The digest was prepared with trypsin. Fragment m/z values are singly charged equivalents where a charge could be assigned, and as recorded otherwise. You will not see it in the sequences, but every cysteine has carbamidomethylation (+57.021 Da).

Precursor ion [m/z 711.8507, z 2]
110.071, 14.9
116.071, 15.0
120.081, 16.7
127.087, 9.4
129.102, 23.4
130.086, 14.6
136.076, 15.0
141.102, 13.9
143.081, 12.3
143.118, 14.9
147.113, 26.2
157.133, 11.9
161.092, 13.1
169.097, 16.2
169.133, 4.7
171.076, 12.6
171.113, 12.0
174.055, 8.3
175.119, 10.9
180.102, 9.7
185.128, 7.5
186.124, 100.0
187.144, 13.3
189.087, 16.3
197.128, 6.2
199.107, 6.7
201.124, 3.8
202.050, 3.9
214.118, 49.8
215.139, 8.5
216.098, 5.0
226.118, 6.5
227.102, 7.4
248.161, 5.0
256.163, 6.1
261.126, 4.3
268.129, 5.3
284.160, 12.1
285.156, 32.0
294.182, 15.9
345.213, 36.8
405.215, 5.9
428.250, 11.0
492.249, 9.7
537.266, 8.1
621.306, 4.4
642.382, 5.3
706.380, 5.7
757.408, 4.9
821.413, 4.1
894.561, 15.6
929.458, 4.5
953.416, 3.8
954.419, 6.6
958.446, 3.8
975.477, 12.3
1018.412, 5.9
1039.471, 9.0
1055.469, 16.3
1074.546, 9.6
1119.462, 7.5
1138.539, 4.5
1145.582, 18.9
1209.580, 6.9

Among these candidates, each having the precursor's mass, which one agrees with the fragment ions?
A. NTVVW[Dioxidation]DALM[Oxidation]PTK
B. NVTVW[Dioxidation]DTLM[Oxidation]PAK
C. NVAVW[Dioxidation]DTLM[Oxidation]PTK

(C)
Matched b and y ions stand at 5 for A, 3 for B and 11 for C.

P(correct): 90%
Ion assignments: y1+ 147.113 | y2+ 248.161 | y3+ 345.213 | y4+ 492.249 | y6+ 706.380 | y7+ 821.413 | y8+ 1039.471 | y9+ 1138.539 | y10+ 1209.580 | b2+ 214.118 | b3+ 285.156 | y1-H2O+ 129.102 | y1-NH3+ 130.086 | y4-CH4SO+ 428.250 | y6-CH4SO+ 642.382 | y7-CH4SO+ 757.408 | y8-CH4SO+ 975.477 | y9-CH4SO+ 1074.546 | y10-CH4SO+ 1145.582 | b3-NH3+ 268.129 | a2+ 186.124